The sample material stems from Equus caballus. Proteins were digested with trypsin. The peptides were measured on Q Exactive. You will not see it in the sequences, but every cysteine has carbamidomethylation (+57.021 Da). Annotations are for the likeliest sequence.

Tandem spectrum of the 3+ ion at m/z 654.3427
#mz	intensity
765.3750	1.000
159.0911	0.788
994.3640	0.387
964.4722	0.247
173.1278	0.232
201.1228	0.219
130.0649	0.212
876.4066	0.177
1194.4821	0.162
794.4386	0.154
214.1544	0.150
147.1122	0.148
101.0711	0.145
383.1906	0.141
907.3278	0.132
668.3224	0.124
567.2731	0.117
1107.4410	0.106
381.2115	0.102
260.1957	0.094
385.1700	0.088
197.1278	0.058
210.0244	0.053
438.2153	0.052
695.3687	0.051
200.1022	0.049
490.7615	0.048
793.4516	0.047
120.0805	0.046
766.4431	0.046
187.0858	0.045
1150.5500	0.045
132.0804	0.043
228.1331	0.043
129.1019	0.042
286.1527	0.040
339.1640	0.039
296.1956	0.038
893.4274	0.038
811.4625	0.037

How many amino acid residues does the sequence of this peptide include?
It has 17 residues.

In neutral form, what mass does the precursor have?
Mass (neutral) 1960.006 Da, computed as (m/z − 1.00728) × 3.

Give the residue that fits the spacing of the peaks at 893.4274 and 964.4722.
A gap of 71.0448 fits alanine (A), residue mass 71.0371.

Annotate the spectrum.
101.0711 -> a1 | 120.0805 -> imm. F | 129.1019 -> y1-H2O | 147.1122 -> y1 | 159.0911 -> imm. W | 200.1022 -> AQ internal | 214.1544 -> a2 | 228.1331 -> VQ internal | 286.1527 -> VW internal | 339.1640 -> b3-H2O | 381.2115 -> y3 | 383.1906 -> y7^2 | 385.1700 -> PTGE internal | 438.2153 -> y8-H2O^2 | 490.7615 -> b8-NH3^2 | 567.2731 -> y5 | 668.3224 -> y6 | 695.3687 -> b6-NH3 | 765.3750 -> y7 | 793.4516 -> b7-H2O | 794.4386 -> b7-NH3 | 811.4625 -> b7 | 876.4066 -> y8-NH3 | 893.4274 -> y8 | 964.4722 -> y9 | 1150.5500 -> y10

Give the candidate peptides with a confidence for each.
QIDKVQVWAQPTGESFK 99%

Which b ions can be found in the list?
b7.

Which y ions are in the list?
y1, y3, y5, y6, y7, y8, y9 and y10.

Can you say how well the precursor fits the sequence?
That is an error of +0.4 ppm, since the calculated m/z is 654.3424.